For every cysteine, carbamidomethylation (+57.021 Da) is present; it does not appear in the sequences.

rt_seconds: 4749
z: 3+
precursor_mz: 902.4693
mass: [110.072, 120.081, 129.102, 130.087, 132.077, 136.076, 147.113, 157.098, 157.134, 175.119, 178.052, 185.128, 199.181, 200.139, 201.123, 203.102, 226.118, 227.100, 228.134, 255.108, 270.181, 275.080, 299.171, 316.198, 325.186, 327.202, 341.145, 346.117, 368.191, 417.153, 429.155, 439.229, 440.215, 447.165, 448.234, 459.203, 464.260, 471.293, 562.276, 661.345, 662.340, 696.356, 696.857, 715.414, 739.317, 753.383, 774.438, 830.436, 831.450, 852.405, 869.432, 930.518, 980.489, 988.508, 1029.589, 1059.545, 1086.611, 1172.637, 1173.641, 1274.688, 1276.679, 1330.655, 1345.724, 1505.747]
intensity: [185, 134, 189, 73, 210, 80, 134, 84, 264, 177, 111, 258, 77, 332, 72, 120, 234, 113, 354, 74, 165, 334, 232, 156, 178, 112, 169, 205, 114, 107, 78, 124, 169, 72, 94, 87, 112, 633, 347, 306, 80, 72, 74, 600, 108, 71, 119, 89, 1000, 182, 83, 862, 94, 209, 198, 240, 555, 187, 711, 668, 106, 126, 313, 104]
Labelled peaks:
147.11 → y1 +K
471.29 → y4 +PQV
715.41 → y6 +PF
830.44 → y7 +D
988.51 → y9 +SA
1059.55 → y10 +A
1172.64 → y11 +L
228.13 → b2 +NI
327.20 → b3 +V
464.26 → b4 +H
739.32 → b6 +CD
852.41 → b7 +L
980.49 → b8 +K
129.10 → y1-H2O
130.09 → y1-NH3
200.14 → a2
325.19 → int(PQV)
110.07 → Imm-H
120.08 → Imm-F
Proposed peptide: NIVHCDLKPEN[Deamidated]VLLASADPFPQVK (near certain)
Elemental formula: C121H193N31O37S; Precursor mass error: -1.2 ppm; Explained intensity: 30%; Neutral mass: 2704.386 Da; Residues the ladder does not order: N1-I2, C5-D6, P9-L13, S16-A17, P19-F20, P21-V23

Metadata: This sample is of Homo sapiens origin. Sample details: material: colon tissue; method: LC-MS/MS, Q Exactive HF. The proteins were cleaved with trypsin. Fragmentation: HCD.